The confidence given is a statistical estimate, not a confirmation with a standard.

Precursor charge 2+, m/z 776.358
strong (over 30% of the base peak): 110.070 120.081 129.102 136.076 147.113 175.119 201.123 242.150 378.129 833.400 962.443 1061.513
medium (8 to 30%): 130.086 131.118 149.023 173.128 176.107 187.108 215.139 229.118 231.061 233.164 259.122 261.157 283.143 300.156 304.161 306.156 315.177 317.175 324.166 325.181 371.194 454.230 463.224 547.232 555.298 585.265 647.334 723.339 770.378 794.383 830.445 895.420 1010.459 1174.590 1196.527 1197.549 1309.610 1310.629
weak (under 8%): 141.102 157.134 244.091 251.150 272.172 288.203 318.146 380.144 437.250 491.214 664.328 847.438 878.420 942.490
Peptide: DDFLVEGETLEER (confidence 0.90)
PTMs: none
Calculated mass: 1550.7100 Da
Share of listed intensity explained: 33%
Observed mass: 1550.701 Da
Residues the ladder does not order: G7-E8, T9-E11
Fragment annotation:
120.08,imm F
175.12,y1
231.06,b2
304.16,y2
378.13,b3
491.21,b4
647.33,y5
833.40,y7
962.44,y8
1061.51,y9
1174.59,y10

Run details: Sample species: Schistosoma mansoni. The sample: material: male posterior third (back end); time: adult, 45 days after mouse infection; sex: male. Digest: trypsin.